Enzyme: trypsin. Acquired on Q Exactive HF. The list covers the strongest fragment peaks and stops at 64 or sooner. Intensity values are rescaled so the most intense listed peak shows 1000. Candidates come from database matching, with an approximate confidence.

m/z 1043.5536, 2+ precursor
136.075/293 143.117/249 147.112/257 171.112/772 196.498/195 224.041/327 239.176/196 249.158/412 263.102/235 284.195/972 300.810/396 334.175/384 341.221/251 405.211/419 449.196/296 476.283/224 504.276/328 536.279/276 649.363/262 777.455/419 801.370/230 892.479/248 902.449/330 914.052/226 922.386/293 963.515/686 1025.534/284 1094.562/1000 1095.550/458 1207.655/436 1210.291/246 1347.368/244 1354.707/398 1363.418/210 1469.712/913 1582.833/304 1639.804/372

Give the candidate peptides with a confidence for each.
VALYGIDFLMADKLNQFK
Conf.: confident, 99%
Competing matches: -

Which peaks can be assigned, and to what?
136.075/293[Y immonium] 143.117/249[a2] 147.112/257[y1] 171.112/772[b2] 196.498/195[none] 224.041/327[none] 239.176/196[none] 249.158/412[none] 263.102/235[DF internal] 284.195/972[b3] 300.810/396[none] 334.175/384[LYG internal] 341.221/251[none] 405.211/419[y3-NH3] 449.196/296[none] 476.283/224[a5] 504.276/328[b5] 536.279/276[y4] 649.363/262[y5] 777.455/419[y6] 801.370/230[none] 892.479/248[y7] 902.449/330[none] 914.052/226[none] 922.386/293[none] 963.515/686[y8] 1025.534/284[none] 1094.562/1000[y9] 1095.550/458[none] 1207.655/436[y10] 1210.291/246[none] 1347.368/244[none] 1354.707/398[y11] 1363.418/210[none] 1469.712/913[y12] 1582.833/304[y13] 1639.804/372[none]

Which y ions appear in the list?
y1, y4, y5, y6, y7, y8, y9, y10, y11, y12 and y13.